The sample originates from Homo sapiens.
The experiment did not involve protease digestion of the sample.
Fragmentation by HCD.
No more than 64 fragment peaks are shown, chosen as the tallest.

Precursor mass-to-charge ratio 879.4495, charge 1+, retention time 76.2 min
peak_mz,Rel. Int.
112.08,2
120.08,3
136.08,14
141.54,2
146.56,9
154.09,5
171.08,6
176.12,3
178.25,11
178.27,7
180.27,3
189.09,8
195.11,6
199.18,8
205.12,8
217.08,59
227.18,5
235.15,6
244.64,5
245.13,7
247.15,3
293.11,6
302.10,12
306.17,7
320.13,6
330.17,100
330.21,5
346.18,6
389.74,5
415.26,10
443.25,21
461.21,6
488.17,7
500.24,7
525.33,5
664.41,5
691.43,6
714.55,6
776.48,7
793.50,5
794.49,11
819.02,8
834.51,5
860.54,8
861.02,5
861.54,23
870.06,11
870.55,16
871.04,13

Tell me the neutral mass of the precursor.
By the relation M = (m/z − 1.00728) × 1, M is 878.442 Da.

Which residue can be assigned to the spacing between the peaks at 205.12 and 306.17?
Delta = 101.05; match: threonine (T) (residue mass 101.05).

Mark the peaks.
y2+ 205.12, y3+ 306.17, b2+ 217.08, b3+ 330.17, b4+ 443.25, a2+ 189.09, a4+ 415.26, int. IMT 346.18

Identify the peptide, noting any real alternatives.
SELIMTSV (strong, 95%)

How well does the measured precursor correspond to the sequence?
Expected m/z 879.4492; deviation +0.3 ppm.

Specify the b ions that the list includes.
b2, b3 and b4.